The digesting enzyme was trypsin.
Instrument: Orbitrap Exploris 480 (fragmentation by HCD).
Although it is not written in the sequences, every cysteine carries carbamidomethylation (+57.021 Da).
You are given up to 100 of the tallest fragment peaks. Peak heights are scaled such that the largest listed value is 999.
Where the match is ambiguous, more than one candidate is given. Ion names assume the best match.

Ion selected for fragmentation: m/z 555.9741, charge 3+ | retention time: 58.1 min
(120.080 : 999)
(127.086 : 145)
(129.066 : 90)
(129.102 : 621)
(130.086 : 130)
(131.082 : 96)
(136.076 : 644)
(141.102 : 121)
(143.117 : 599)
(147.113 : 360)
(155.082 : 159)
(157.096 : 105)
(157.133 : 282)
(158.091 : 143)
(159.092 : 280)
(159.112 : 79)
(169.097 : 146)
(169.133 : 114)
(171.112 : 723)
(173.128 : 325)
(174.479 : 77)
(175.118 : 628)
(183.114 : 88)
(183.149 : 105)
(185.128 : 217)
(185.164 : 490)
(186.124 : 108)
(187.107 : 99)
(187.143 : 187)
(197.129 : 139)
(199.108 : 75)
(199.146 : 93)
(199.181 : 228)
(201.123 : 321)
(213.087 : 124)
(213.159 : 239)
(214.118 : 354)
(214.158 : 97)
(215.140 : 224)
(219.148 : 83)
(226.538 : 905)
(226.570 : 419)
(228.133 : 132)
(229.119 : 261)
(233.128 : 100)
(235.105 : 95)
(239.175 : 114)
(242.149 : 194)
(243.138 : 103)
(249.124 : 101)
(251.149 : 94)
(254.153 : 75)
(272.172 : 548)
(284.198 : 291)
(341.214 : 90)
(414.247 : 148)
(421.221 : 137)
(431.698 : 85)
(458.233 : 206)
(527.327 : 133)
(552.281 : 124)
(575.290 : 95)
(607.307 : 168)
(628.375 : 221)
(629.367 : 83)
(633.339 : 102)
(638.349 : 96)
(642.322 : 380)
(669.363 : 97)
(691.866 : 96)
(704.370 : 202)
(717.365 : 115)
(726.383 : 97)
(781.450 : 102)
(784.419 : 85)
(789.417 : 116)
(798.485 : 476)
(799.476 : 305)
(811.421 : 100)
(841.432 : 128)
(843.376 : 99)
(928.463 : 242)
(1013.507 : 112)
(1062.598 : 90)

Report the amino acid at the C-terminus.
Arginine, i.e. R.

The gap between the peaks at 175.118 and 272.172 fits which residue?
The residue matching the gap of 97.054 is proline (P), residue mass 97.053.

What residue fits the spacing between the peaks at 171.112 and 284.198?
Delta = 113.086; match: leucine or isoleucine (L/I) (residue mass 113.084).

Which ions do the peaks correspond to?
175.118 = y1 +R | 272.172 = y2 +P | 458.233 = y4 +GE | 704.370 = y6 +FV | 841.432 = y7 +H | 421.221 = y7++ | 928.463 = y8 +S | 642.322 = y13++ | 691.866 = y14++ +V | 171.112 = b2 +VA | 284.198 = b3 +L | 158.091 = y1-NH3 | 143.117 = a2 | 228.133 = int(VAG) | 120.080 = imm F

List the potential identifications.
VALVAGGGLSHFVGEPR [99%]

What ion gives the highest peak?
At m/z 120.080: imm F, corresponding to the immonium ion of phenylalanine.